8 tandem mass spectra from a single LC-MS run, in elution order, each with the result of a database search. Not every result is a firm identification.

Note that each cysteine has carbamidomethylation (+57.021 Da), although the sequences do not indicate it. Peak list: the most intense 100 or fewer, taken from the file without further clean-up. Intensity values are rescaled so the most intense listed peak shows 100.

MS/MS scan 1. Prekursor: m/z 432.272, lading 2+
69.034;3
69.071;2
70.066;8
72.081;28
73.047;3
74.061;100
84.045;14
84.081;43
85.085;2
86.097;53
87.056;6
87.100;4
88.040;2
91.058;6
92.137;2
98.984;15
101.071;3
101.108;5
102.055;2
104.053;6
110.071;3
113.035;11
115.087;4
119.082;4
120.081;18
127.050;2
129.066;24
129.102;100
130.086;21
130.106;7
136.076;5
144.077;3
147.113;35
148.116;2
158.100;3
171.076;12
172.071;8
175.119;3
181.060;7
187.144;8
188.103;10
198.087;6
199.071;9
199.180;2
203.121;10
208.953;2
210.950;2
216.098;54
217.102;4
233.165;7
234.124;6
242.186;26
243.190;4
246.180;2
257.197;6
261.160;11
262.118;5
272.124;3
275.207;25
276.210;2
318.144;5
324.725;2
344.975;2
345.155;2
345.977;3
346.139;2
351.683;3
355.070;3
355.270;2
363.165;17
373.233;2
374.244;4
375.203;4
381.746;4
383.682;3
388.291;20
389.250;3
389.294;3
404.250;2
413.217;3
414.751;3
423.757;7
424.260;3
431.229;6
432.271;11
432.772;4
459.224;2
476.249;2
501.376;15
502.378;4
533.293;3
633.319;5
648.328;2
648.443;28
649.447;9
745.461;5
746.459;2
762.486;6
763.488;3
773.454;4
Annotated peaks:
y1 147.11
y2 275.21
y3 388.29
y4 501.38
y5 648.44
y5^2 324.73
y6 762.49
y6^2 381.75
b2 216.10
b3 363.17
b4 476.25
y1-18 129.10
y1-17 130.09
y2-18 257.20
y6-17 745.46
y6-17^2 373.23
b2-18 198.09
b2-17 199.07
b3-18 345.16
b3-17 346.14
b4-17 459.22
a1 74.06
a2 188.10
p-17^2 423.76
p^2 432.27
internal-FI-28 233.17
internal-NF-28 234.12
internal-LK 242.19
internal-FI 261.16
internal-NF 262.12
internal-ILK 355.27
internal-FIL 374.24
internal-NFI 375.20
immonium K-17 84.08
immonium L/I 86.10
immonium N 87.06
immonium K 101.11
immonium F 120.08
immonium K-17 13C 85.09
immonium L/I 13C 87.10
y1-18 13C 130.11
y1 13C 148.12
b2 13C 217.10
internal-LK 13C 243.19
y2 13C 276.21
y3 13C 389.29
p-17^2 13C 424.26
p^2 13C 432.77
y4 13C 502.38
y5 13C 649.45
y6-17 13C 746.46
y6 13C 763.49
Sequences that fit:
  TNFILKK [0.99]
Measured neutral mass: 862.529 Da

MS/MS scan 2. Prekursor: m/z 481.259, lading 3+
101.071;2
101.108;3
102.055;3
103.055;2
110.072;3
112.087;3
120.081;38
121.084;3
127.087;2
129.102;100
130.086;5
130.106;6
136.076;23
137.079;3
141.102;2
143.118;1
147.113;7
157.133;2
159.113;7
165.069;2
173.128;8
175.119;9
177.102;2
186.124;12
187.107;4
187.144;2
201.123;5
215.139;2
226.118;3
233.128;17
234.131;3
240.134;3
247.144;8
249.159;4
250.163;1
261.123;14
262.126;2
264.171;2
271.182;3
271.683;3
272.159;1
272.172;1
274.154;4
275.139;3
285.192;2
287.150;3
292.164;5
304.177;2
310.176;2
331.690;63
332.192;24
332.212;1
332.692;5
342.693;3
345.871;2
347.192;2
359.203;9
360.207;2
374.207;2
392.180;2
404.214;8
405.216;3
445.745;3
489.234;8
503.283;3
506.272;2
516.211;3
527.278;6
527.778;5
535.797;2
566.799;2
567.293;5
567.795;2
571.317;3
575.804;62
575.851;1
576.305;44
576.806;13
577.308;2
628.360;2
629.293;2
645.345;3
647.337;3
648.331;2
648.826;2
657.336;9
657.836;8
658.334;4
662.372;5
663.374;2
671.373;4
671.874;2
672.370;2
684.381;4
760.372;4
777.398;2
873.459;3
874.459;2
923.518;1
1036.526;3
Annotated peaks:
y1 175.12
y3 359.20
y5 662.37
y5^2 331.69
y6 777.40
y7^2 445.75
y8^2 527.28
y9^2 575.80
y10^2 657.34
b2 292.16
y5-17 645.35
y6-17 760.37
y7-17 873.46
y8-17 1036.53
y9-18^2 566.80
y9-17^2 567.29
b2-18 274.15
b2-17 275.14
a1 101.11
a2 264.17
internal-YP-28 233.13
internal-YP 261.12
internal-FR 304.18
internal-PYI 374.21
internal-YID 392.18
internal-PYID 489.23
immonium R-17 112.09
immonium F 120.08
immonium Y 136.08
immonium F 13C 121.08
immonium Y 13C 137.08
internal-YP-28 13C 234.13
internal-YP 13C 262.13
y5^2 13C 332.19
y5^2 13C2 332.69
y3 13C 360.21
y8^2 13C 527.78
y9-17^2 13C 567.80
y9^2 13C 576.31
y9^2 13C2 576.81
y9^2 13C3 577.31
y10^2 13C 657.84
y10^2 13C2 658.33
y5 13C 663.37
y7-17 13C 874.46
Sequences that fit:
  KYPYIDFRPSR [0.99]
Measured neutral mass: 1440.755 Da

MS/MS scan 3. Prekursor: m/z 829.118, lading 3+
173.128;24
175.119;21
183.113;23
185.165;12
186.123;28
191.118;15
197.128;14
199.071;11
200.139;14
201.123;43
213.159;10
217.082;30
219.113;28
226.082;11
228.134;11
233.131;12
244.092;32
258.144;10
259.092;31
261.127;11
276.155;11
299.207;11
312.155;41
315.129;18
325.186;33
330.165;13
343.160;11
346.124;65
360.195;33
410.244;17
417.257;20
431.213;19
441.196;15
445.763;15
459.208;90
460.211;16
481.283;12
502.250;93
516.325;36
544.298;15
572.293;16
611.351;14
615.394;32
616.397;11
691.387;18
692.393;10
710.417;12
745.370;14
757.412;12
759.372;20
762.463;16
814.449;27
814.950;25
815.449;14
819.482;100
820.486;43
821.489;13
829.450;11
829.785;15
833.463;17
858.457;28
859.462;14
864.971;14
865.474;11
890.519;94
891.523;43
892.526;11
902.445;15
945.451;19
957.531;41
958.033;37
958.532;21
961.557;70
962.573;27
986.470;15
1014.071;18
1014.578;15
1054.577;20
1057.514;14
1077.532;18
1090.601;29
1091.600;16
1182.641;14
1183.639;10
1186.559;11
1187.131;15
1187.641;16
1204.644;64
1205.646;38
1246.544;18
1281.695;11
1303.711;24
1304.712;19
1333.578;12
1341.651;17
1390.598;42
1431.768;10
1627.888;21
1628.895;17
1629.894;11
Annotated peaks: no assignments
Sequences that fit: no peptide assigned
Measured neutral mass: 2484.332 Da

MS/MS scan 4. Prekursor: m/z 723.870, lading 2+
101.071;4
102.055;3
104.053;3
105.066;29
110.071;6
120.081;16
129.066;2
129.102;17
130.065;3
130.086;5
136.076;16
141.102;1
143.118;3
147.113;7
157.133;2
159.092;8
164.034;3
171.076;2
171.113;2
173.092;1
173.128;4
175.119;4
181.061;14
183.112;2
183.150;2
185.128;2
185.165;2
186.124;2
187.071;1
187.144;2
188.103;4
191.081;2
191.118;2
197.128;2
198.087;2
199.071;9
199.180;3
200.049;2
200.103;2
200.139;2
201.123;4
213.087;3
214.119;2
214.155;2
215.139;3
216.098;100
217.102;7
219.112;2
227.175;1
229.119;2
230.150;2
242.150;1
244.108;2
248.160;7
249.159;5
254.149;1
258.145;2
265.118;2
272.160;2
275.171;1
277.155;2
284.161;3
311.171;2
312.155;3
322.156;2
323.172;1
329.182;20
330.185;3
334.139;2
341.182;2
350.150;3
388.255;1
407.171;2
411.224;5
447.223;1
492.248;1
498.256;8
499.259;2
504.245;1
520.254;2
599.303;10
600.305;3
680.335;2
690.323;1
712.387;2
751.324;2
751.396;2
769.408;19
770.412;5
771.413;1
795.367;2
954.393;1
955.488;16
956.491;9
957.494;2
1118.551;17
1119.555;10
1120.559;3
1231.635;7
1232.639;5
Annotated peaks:
y1 147.11
y2 248.16
y3 411.22
y4 498.26
y5 599.30
y6 712.39
y7 769.41
y8 955.49
y9 1118.55
y10 1231.64
b2 216.10
b3 329.18
b4 492.25
y1-18 129.10
y1-17 130.09
y2-18 230.15
y7-18 751.40
b2-18 198.09
b2-17 199.07
b3-18 311.17
b3-17 312.16
a2 188.10
internal-GI-28 143.12
internal-GI 171.11
internal-IT-28 187.14
internal-IT-18 197.13
internal-QI-28 214.16
internal-IT 215.14
internal-QI 242.15
internal-WG 244.11
internal-IY-28 249.16
internal-GIT-18 254.15
internal-YT 265.12
internal-GIT 272.16
internal-IY 277.16
internal-YW-28 322.16
internal-YW 350.15
internal-YWG 407.17
internal-IYWG 520.25
immonium Q 101.07
immonium Y 136.08
immonium W 159.09
b2 13C 217.10
b3 13C 330.19
y4 13C 499.26
y5 13C 600.31
y7 13C 770.41
y7 13C2 771.41
y8 13C 956.49
y8 13C2 957.49
y9 13C 1119.56
y9 13C2 1120.56
y10 13C 1232.64
Sequences that fit:
  SQIYWGITSYTK [0.99]
Measured neutral mass: 1445.725 Da

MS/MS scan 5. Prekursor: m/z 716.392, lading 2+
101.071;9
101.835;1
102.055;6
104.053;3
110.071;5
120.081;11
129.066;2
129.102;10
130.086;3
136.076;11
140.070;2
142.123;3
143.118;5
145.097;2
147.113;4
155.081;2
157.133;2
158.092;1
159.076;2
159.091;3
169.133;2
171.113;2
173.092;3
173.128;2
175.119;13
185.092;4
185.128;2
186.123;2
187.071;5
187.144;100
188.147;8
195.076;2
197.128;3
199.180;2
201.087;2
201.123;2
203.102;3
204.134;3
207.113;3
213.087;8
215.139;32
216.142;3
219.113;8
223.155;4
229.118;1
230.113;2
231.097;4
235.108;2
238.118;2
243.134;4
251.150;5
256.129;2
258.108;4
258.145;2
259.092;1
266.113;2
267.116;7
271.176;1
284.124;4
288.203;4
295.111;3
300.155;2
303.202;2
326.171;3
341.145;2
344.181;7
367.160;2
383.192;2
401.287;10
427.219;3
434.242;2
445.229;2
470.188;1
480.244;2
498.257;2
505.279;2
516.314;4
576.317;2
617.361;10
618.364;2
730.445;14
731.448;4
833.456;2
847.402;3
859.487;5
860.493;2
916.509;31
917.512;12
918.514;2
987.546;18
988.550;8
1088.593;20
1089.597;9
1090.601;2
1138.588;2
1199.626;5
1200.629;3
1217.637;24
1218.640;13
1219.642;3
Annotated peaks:
y1 175.12
y2 288.20
y3 401.29
y4 516.31
y5 617.36
y6 730.45
y7 859.49
y8 916.51
y9 987.55
y10 1088.59
y11 1217.64
b2 215.14
b3 344.18
b4 445.23
y1-17 158.09
y2-17 271.18
y11-18 1199.63
b2-18 197.13
b3-18 326.17
b4-18 427.22
b5-18 498.26
a2 187.14
internal-AG-28 101.07
internal-AG 129.07
internal-TA-28 145.10
internal-TA-18 155.08
internal-GE-28 159.08
internal-TA 173.09
internal-GE 187.07
internal-DI-28 201.12
internal-ET-28 203.10
internal-ET-18 213.09
internal-DI 229.12
internal-TAG 230.11
internal-ET 231.10
internal-IE 243.13
internal-AGE 258.11
internal-GEL 300.16
immonium E 102.06
a2 13C 188.15
b2 13C 216.14
y5 13C 618.36
y6 13C 731.45
y7 13C 860.49
y8 13C 917.51
y8 13C2 918.51
y9 13C 988.55
y10 13C 1089.60
y10 13C2 1090.60
y11-18 13C 1200.63
y11 13C 1218.64
y11 13C2 1219.64
Sequences that fit:
  TIETAGELTDIIR [0.99]
Measured neutral mass: 1430.769 Da

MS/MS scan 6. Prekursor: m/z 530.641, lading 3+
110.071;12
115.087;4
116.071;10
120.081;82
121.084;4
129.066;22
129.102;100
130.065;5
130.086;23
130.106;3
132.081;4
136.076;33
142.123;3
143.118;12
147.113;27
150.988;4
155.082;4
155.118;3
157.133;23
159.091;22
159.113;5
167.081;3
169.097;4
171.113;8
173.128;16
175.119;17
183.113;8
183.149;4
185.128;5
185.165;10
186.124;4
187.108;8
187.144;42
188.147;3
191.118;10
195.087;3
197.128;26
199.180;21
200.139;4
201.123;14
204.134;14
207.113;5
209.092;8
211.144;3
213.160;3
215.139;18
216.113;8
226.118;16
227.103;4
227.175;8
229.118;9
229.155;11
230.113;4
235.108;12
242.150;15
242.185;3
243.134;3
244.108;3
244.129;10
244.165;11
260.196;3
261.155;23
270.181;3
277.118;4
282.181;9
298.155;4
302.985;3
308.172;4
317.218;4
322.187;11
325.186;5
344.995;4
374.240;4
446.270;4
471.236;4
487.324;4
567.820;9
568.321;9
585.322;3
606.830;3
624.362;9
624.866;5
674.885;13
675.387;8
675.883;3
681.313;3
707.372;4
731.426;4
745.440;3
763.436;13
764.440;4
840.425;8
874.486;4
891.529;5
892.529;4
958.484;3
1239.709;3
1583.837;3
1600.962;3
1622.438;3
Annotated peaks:
y1 147.11
y2 261.16
y3 374.24
y4 487.32
y4^2 244.17
y6 763.44
y7 891.53
y7^2 446.27
y9^2 567.82
y10^2 624.36
y11^2 674.89
y12^2 731.43
b2 129.07
b3 242.15
y1-18 129.10
y1-17 130.09
y2-17 244.13
b4-18 325.19
immonium F 120.08
immonium W 159.09
immonium F 13C 121.08
y1-18 13C 130.11
y9^2 13C 568.32
y10^2 13C 624.87
y11^2 13C 675.39
y11^2 13C2 675.88
y6 13C 764.44
y7 13C 892.53
Sequences that fit:
  GAITLGWKFELLNK [0.99]
Measured neutral mass: 1588.901 Da

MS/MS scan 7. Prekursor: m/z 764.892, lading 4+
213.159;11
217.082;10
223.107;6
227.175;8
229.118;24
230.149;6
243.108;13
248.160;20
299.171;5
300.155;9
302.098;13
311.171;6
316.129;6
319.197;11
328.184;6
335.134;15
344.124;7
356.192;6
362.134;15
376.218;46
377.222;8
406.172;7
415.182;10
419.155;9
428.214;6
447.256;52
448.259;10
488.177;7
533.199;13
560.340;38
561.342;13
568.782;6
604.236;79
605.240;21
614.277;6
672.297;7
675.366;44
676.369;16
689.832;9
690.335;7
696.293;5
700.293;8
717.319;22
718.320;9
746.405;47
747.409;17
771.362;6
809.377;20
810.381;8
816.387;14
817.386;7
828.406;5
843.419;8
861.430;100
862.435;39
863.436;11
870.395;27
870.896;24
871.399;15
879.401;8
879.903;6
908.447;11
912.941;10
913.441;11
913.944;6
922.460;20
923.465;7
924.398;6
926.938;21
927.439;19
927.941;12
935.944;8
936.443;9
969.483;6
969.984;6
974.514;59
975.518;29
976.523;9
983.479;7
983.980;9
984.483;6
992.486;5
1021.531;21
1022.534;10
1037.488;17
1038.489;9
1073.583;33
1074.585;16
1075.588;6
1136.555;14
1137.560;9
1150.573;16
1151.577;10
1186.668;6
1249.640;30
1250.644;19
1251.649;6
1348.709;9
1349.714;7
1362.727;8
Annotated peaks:
y2 248.16
y3 319.20
y4 376.22
y5 447.26
y6 560.34
y7 675.37
y8 746.41
y9 861.43
y10 974.51
y11 1073.58
y12 1186.67
b2 217.08
b16^2 879.40
b17^2 935.94
b18^2 992.49
y2-18 230.15
y9-18 843.42
b3-18 362.13
b4-18 419.16
b5-18 533.20
b6-18 604.24
b7-18 717.32
b8-18 816.39
b16-18^2 870.40
b17-18^2 926.94
b18-18^2 983.48
b18-17^2 983.98
internal-LV 213.16
internal-LI 227.18
internal-VE 229.12
internal-GNA 243.11
internal-NAL 299.17
internal-LDA 300.16
internal-DAD 302.10
internal-VEV 328.18
internal-YGN 335.13
internal-GNAL 356.19
internal-YGNA 406.17
internal-LDAD 415.18
y4 13C 377.22
y5 13C 448.26
y6 13C 561.34
b6-18 13C 605.24
y7 13C 676.37
b7-18 13C 718.32
y8 13C 747.41
b8-18 13C 817.39
y9 13C 862.44
y9 13C2 863.44
b16-18^2 13C 870.90
b16-18^2 13C2 871.40
b16^2 13C 879.90
b17-18^2 13C 927.44
b17-18^2 13C2 927.94
b17^2 13C 936.44
y10 13C 975.52
y10 13C2 976.52
b18-17^2 13C 984.48
y11 13C 1074.59
y11 13C2 1075.59
Sequences that fit:
  ESYGNALVEVGKEHEDLIVLDADLAGATK [0.99]
Measured neutral mass: 3055.539 Da

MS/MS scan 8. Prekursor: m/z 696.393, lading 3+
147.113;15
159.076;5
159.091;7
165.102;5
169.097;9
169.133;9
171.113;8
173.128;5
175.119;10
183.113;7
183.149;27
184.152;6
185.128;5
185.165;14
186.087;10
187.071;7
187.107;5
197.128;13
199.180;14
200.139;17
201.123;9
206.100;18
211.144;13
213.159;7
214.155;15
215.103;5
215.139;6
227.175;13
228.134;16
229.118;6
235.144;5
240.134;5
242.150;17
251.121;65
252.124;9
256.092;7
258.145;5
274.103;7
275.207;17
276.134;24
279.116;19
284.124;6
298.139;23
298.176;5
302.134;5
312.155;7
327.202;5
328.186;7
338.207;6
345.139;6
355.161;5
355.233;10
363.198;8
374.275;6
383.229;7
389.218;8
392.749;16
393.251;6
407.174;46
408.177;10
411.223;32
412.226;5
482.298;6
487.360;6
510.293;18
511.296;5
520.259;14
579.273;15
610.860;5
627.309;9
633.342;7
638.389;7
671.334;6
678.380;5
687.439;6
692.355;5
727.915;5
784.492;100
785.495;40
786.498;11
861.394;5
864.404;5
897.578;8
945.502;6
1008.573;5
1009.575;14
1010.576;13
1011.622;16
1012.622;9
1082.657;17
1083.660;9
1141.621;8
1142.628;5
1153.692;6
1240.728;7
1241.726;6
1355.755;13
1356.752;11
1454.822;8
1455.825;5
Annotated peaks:
y1 147.11
y2 275.21
y3 374.28
y4 487.36
y6 687.44
y7 784.49
y7^2 392.75
y8 897.58
y9 1011.62
y10 1082.66
y11 1153.69
y12 1240.73
y13 1355.76
y13^2 678.38
y14 1454.82
y14^2 727.92
b2 279.12
b3 407.17
b4 520.26
b5 633.34
a2 251.12
internal-DSA-18 256.09
internal-DSA 274.10
internal-VDS-18 284.12
internal-PAE 298.14
internal-VDS 302.13
internal-IVD 328.19
internal-DSAA 345.14
internal-QII 355.23
internal-FQI 389.22
internal-IPAE 411.22
internal-PAELV 510.29
internal-PAELVK 638.39
a2 13C 252.12
y7^2 13C 393.25
b3 13C 408.18
internal-IPAE 13C 412.23
internal-PAELV 13C 511.30
y7 13C 785.50
y7 13C2 786.50
y9 13C 1012.62
y10 13C 1083.66
y12 13C 1241.73
y13 13C 1356.75
y14 13C 1455.83
Sequences that fit:
  MFQIIVDSAANIPAELVKK [0.99]
Measured neutral mass: 2086.157 Da

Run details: The sample was taken from Roseburia intestinalis L1-82. The study asks how the gut Firmicute Roseburia intestinalis degrades dietary β-mannans. Cultures grown on YCFA with glucose or acetylated galactoglucomannan (AcGGM) as sole carbon source were compared by label-free proteomics of gel-fractionated proteins. Mid-exponential cultures; bead-beating lysis, TCA precipitation, SDS-PAGE cut into five slices, in-gel tryptic digestion, C18 ZipTip desalting; nanoLC-MS/MS on Q Exactive; MaxQuant label-free quantification. Recorded for this sample: strain: L1-82; genome: PRJNA30005; medium: YCFA with 0.5% glucose; time: mid-exponential phase. Proteins were subjected to digestion with trypsin. Fragment spectra were generated by HCD and measured on Q Exactive.